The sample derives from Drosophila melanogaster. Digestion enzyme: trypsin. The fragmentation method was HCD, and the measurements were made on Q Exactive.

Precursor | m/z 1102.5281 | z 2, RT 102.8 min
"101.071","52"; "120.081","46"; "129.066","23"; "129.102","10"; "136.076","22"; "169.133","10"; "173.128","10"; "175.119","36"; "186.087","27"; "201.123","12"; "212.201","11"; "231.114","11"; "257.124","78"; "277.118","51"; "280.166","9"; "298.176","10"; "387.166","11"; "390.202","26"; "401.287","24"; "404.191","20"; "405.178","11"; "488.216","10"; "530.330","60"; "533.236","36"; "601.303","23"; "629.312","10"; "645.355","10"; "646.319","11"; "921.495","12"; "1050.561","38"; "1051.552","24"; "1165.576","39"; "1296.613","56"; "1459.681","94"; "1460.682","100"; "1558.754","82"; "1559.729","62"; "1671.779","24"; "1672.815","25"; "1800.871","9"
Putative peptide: AGQFEIVYMDEYIDELLR, 99%
Theoretical neutral mass: 2203.0507 Da
Precursor mass error: -4.1 ppm
Share of listed intensity explained: 75%
Bonds covered: 12 of 17
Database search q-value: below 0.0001
From protein: Pre-mRNA-splicing factor 38 (Prp38, Q7JVL3)
Location: 136-153
Species: Drosophila melanogaster
Fragment matches:
1460.682	y11 iso1
1459.681	y11
1558.754	y12
257.124	b3
530.330	y4
1296.613	y10
101.071	a2
277.118	internal-FE
120.081	F immonium
1165.576	y9
175.119	y1
533.236	b5
186.087	internal-GQ
390.202	internal-FEI
401.287	y3
129.066	b2
136.076	Y immonium
404.191	b4
405.178	internal-QFE
646.319	b6
387.166	b4-17
645.355	y5
1800.871	y14